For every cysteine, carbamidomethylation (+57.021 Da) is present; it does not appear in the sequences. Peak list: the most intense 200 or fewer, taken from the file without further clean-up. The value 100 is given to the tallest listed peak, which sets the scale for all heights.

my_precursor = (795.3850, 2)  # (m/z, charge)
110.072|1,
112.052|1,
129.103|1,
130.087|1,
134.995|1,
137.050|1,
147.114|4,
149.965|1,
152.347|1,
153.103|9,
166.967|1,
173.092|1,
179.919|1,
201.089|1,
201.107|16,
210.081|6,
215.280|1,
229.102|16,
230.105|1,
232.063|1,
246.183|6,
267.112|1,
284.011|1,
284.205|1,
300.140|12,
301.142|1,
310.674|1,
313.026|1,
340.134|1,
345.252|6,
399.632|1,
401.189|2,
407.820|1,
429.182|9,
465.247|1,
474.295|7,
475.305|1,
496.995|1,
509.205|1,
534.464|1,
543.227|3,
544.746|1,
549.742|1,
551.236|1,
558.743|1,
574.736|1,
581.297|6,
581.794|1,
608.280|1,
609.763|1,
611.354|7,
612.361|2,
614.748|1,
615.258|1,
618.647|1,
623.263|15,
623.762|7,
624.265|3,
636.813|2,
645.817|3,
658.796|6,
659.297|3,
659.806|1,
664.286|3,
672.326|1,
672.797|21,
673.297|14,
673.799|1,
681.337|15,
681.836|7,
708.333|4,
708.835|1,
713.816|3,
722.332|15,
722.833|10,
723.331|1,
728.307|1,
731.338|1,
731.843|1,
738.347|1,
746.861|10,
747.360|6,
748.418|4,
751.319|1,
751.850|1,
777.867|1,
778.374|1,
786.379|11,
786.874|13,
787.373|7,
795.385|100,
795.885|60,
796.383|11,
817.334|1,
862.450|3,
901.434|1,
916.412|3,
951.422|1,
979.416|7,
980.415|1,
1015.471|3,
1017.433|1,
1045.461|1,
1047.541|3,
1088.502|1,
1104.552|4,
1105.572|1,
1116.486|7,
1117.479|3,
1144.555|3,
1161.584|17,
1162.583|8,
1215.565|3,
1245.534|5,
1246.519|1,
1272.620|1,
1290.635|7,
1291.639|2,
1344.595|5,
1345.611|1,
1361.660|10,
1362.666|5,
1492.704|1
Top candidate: PMAEGGGQNHHEVVK, probability 0.99
Molecular formula: C66H104N22O22S
Theoretical neutral mass: 1588.7416 Da
Precursor error: +8.7 ppm
Measured neutral mass: 1588.755 Da
Order not shown by the fragments: G7-Q8
What each peak is: 110.07 [immonium H] | 129.10 [y1-H2O] | 130.09 [y1-NH3] | 147.11 [y1] | 173.09 [int. AE-CO] | 201.09 [int. AE] | 201.11 [a2] | 229.10 [b2] | 230.11 [b2 iso1] | 246.18 [y2] | 267.11 [int. HE] | 300.14 [b3] | 301.14 [b3 iso1] | 345.25 [y3] | 401.19 [a4] | 429.18 [b4] | 465.25 [int. HEVV] | 474.30 [y4] | 543.23 [b6] | 549.74 [b11-H2O++] | 558.74 [b11++] | 581.30 [y11++] | 581.79 [y11++ iso1] | 611.35 [y5] | 612.36 [y5 iso1] | 614.75 [b12-NH3++] | 623.26 [b12++] | 623.76 [b12++ iso1] | 624.27 [b12++ iso2] | 636.81 [y12-H2O++] | 645.82 [y12++] | 664.29 [b13-NH3++] | 672.33 [y13-H2O++] | 672.80 [b13++] | 673.30 [b13++ iso1] | 673.80 [b13++ iso2] | 681.34 [y13++] | 681.84 [y13++ iso1] | 713.82 [b14-NH3++] | 722.33 [b14++] | 722.83 [b14++ iso1] | 723.33 [b14++ iso2] | 728.31 [b8] | 738.35 [y14-NH3++] | 746.86 [y14++] | 747.36 [y14++ iso1] | 748.42 [y6] | 786.38 [precursor-H2O++] | 786.87 [precursor-NH3++] | 787.37 [precursor-NH3++ iso1] | 795.39 [precursor++] | 795.89 [precursor++ iso1] | 796.38 [precursor++ iso2] | 862.45 [y7] | 951.42 [a10] | 979.42 [b10] | 980.42 [b10 iso1] | 1047.54 [y9] | 1104.55 [y10] | 1116.49 [b11] | 1144.56 [y11-NH3] | 1161.58 [y11] | 1162.58 [y11 iso1] | 1272.62 [y12-H2O] | 1290.64 [y12] | 1291.64 [y12 iso1] | 1344.60 [b13] | 1361.66 [y13] | 1362.67 [y13 iso1] | 1492.70 [y14]

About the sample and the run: Source species: Homo sapiens. These are HCD spectra.